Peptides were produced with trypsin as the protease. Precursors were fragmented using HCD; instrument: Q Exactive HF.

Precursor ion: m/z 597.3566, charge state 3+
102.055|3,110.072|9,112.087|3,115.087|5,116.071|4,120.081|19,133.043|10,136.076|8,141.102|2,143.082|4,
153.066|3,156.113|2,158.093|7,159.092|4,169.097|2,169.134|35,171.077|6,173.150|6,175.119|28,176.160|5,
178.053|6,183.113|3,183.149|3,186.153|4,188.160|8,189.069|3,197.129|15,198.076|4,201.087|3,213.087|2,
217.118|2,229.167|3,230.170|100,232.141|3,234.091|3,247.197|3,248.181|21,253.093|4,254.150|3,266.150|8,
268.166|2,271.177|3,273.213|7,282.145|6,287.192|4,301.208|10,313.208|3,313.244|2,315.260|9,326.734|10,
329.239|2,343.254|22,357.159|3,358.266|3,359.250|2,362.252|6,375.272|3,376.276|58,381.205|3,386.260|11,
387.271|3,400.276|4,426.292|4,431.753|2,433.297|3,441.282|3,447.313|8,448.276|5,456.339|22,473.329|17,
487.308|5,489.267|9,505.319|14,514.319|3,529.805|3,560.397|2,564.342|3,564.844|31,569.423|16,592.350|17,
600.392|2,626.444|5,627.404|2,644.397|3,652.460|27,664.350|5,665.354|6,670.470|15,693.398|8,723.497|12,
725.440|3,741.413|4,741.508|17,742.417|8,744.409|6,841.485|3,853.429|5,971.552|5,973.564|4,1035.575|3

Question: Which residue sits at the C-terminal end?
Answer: K, that is, lysine.

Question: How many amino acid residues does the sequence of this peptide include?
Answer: 12 residues long.

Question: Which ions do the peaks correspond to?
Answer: 230.170 (tag ion) | 376.276 (y1) | 652.460 (b4-H2O) | 343.254 (b1) | 456.339 (b2) | 592.350 (y3) | 741.508 (b5) | 569.423 (b3) | 670.470 (b4) | 505.319 (y2) | 723.497 (b5-H2O) | 133.043 (immonium C(cam)) | 315.260 (a1) | 693.398 (y4) | 853.429 (y5) | 487.308 (y2-H2O) | 357.159 (internal PVC[Carbamidomethyl]) | 358.266 (y1-H2O) | 102.055 (immonium E) | 268.166 (internal APV) | 359.250 (y1-NH3)

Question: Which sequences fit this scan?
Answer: [TMT6plex]-ILLTAPVC[Carbamidomethyl]TSEK[TMT6plex]
Estimated probability: 0.99
Next best: none close

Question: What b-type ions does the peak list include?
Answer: b1, b2, b3, b4 and b5.

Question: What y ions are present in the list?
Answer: y1, y2, y3, y4 and y5.

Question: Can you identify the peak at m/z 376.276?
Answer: mz=376.276; ion=y1; description=the last residue (K), charge 1+